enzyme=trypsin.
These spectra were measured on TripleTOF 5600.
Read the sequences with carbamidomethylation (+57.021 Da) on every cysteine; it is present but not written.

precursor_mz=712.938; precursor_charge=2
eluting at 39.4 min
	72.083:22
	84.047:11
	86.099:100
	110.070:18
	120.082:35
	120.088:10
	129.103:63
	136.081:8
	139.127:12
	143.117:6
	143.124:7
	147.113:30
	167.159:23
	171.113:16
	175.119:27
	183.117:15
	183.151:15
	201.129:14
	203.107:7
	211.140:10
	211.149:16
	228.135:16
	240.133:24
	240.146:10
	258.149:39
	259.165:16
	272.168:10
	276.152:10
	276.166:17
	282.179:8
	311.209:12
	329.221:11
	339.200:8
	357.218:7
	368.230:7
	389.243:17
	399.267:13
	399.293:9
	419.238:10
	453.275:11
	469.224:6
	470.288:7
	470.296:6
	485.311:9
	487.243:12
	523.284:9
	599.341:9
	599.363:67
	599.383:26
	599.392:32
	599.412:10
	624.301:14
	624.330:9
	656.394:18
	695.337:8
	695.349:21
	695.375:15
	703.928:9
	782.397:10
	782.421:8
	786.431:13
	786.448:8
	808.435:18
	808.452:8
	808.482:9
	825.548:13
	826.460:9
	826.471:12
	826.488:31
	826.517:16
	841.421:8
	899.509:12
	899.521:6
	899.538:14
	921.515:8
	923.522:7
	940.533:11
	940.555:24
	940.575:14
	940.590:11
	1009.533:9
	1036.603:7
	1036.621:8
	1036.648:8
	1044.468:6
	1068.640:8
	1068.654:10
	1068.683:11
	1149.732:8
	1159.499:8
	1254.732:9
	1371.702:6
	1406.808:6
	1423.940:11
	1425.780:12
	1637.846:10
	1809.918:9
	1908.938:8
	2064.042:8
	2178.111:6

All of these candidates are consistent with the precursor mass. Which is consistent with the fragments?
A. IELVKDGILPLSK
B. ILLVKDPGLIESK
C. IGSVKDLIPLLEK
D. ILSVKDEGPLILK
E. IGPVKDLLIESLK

Option C. In terms of matched b and y ions, the counts are 2 for A, 2 for B, 15 for C, 2 for D and 3 for E.

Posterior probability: 0.99
Fragment assignments:
| m/z | ion |
|---|---|
| 72.083 | imm(V) |
| 86.099 | imm(L/I) |
| 129.103 | y1-H2O |
| 143.117 | a2 |
| 147.113 | y1 |
| 171.113 | b2 |
| 240.133 | b3-H2O |
| 258.149 | b3 |
| 276.152 | y2 |
| 329.221 | a4 |
| 339.200 | b4-H2O |
| 357.218 | b4 |
| 389.243 | y3 |
| 453.275 | b9-H2O²⁺ |
| 485.311 | b5 |
| 599.383 | y5 |
| 656.394 | y12²⁺ |
| 703.928 | p-H2O²⁺ |
| 808.482 | b8-H2O |
| 825.548 | y7 |
| 826.517 | b8 |
| 940.575 | y8 |
| 1036.648 | b10 |
| 1068.654 | y9 |
| 1149.732 | b11 |